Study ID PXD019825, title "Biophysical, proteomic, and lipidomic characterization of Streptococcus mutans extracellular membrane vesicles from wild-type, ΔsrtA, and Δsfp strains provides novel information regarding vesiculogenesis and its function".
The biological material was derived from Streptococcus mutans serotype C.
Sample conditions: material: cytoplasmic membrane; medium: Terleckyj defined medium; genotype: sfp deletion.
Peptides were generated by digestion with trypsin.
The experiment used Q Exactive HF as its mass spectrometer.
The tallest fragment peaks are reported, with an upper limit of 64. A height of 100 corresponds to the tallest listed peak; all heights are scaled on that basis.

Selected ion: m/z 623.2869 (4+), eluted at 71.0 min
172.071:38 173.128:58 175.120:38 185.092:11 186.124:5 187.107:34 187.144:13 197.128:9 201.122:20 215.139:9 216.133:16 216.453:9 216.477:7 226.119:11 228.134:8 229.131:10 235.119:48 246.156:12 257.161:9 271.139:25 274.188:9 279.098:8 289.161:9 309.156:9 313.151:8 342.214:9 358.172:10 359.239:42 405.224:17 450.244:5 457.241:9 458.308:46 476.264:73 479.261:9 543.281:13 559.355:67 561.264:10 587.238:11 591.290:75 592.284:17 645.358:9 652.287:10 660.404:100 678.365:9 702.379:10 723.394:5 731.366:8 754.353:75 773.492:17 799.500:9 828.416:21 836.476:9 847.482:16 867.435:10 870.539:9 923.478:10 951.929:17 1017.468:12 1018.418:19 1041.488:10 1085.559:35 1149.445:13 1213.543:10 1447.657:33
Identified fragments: 175.120 -> y1 +R, 274.188 -> y2 +V, 405.224 -> y3 +M, 476.264 -> y4 +A, 591.290 -> y5 +D, 754.353 -> y6 +Y, 867.435 -> y7 +I, 1041.488 -> y9 +SS, 1213.543 -> y11 +GD, 1447.657 -> y13 +PH, 951.929 -> y17 2+, 187.107 -> b2 +SV, 358.172 -> b4 +GN, 457.241 -> b5 +V, 257.161 -> y2-NH3, 226.119 -> b3-H2O, 216.133 -> a3, 271.139 -> int. VGN
Sequence: SVGNVMGNFHPHGDSSIYDAMVR, probability 0.99
Modified residues: none | Formula: C106H160N32O34S2 | Calculated mass: 2489.1216 Da | Mass error: -1.3 ppm | Protein: DNA topoisomerase 4 subunit A (parC, A0AAX1K3Q6) | Organism: Streptococcus mutans | Order not shown by the fragments: S1-V2, G3-N4, G7-H10, P11-H12, G13-D14
Apparently also in the isolation window: SKPHVNIGTIGHVDHGKTTLTAAITTVLAR (5+, m/z 622.55): 246.156 -> y2, 359.239 -> y3, 450.244 -> b4, 458.308 -> y4, 559.355 -> y5, 660.404 -> y6